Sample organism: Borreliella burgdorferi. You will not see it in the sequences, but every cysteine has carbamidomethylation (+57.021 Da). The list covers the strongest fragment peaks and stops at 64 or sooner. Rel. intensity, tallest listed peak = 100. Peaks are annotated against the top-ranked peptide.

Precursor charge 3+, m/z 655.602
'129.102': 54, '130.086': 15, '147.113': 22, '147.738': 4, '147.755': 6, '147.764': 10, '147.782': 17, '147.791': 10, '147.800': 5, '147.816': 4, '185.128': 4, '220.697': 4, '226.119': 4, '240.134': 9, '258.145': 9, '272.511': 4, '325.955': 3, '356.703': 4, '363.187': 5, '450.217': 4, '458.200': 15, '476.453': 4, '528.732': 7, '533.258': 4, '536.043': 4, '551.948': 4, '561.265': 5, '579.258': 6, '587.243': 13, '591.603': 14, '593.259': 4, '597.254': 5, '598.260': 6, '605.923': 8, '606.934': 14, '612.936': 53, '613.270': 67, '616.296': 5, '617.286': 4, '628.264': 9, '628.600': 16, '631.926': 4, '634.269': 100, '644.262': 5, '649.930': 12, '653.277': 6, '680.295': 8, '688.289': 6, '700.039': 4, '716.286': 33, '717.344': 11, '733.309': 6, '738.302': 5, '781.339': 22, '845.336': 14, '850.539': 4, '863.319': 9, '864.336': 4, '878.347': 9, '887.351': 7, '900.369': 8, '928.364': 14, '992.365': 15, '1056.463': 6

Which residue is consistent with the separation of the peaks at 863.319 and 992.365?
A residue mass of 129.043, that of glutamate (E), matches the observed gap of 129.046.

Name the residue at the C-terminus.
Lysine, symbol K.

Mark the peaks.
129.102 y1-H2O
130.086 y1-NH3
147.113 y1
258.145 y2-H2O
363.187 y3
450.217 y4
458.200 b4
533.258 y5-CH4SO
587.243 b5
597.254 y5
634.269 precursor-CH4SO^3+
649.930 precursor-NH3^3+
680.295 y6-CH4SO
688.289 a6
716.286 b6
781.339 y7-CH4SO
845.336 y7
863.319 b7
864.336 b7 isotope
928.364 b8-CH4SO
992.365 b8
1056.463 b9-CH4SO

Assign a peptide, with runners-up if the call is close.
#1 GREDEEM[Oxidation]EKTM[Oxidation]M[Oxidation]SSEK | 99%